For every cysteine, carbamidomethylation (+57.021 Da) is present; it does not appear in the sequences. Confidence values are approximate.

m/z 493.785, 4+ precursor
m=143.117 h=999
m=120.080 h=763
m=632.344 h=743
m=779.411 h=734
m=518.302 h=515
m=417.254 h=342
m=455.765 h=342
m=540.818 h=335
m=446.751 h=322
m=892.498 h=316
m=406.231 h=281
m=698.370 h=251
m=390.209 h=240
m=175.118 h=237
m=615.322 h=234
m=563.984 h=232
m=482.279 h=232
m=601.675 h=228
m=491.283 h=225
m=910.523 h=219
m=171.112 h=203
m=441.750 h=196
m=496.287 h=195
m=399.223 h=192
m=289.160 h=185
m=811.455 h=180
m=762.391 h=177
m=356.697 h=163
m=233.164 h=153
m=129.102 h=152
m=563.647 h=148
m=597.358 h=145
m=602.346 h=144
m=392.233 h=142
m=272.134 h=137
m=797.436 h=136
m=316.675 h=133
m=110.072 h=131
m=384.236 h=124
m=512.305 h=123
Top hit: GLLHRAFSVVLFNTKNR 0.99
Modified residues: none
Formula: C90H146N28O22
Share of listed intensity explained: 74%
Bonds covered: 11 of 16
Protein: Isopentenyl-diphosphate delta-isomerase 2 (IDI2, Q9BXS1)
Location: 48-64
Protein's organism: Homo sapiens
Observed mass: 1971.111 Da
Peak assignments:
ion	m/z
a2	143.117
Imm-F	120.080
y5	632.344
y6	779.411
y4	518.302
y3	417.254
b10++	540.818
y7++	446.751
y7	892.498
y6++	390.209
y1	175.118
y5-NH3	615.322
y14+++ isotope	563.984
b9-H2O++	482.279
b9++	491.283
b2	171.112
b8++	441.750
y8++	496.287
y2	289.160
y6-NH3	762.391
y14+++	563.647
b11++	597.358
y2-NH3	272.134
y5++	316.675
Imm-H	110.072

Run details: Species sampled: Homo sapiens. Proteins were subjected to digestion with trypsin. Spectra were acquired by HCD fragmentation.